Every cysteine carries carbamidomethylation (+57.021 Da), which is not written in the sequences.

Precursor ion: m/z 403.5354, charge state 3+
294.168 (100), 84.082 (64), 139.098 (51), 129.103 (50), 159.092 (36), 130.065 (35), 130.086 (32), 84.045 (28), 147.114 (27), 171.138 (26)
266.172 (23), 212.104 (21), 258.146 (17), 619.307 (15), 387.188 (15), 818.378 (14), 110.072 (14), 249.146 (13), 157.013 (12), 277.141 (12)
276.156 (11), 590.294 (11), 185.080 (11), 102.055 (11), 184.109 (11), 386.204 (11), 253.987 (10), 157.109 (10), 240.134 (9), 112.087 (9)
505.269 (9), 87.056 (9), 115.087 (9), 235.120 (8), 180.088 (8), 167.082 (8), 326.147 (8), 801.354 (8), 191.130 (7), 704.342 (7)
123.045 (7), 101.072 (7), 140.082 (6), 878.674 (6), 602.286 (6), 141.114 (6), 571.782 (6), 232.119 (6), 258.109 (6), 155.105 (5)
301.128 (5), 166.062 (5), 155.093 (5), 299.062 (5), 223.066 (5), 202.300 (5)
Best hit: RHPNNWQEK
Match confidence: confident
Mods: none
Elemental formula: C52H77N19O15
Theoretical neutral mass: 1207.5847 Da
Error: -0.2 ppm
Share of listed intensity explained: 69%
Bonds covered: 6 of 8
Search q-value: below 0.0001
Organism: Leishmania tarentolae
Peak assignments: 84.05 immonium E-H2O, 84.08 immonium K-NH3, 87.06 immonium N, 101.07 immonium Q, 102.06 immonium E, 110.07 immonium H, 112.09 immonium R-NH3, 129.10 y1-H2O+, 130.09 y1-NH3+, 147.11 y1+, 159.09 immonium W, 184.11 internal PN-CO, 212.10 internal PN, 235.12 internal HP, 258.11 internal QE, 258.15 y2-H2O+, 266.17 a2+, 276.16 y2+, 277.14 b2-NH3+, 294.17 b2+, 301.13 internal NW, 326.15 internal PNN, 386.20 y3-H2O+, 387.19 y3-NH3+, 505.27 b4+, 590.29 y4+, 602.29 b5-NH3+, 619.31 b5+, 704.34 y5+, 801.35 y6-NH3+, 818.38 y6+

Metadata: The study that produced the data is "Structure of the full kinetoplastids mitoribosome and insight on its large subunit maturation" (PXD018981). Organisms in this study: Leishmania tarentolae and Trypanosoma cruzi cruzi. Cleaved with trypsin. The mass spectrometer used for acquisition was Q Exactive.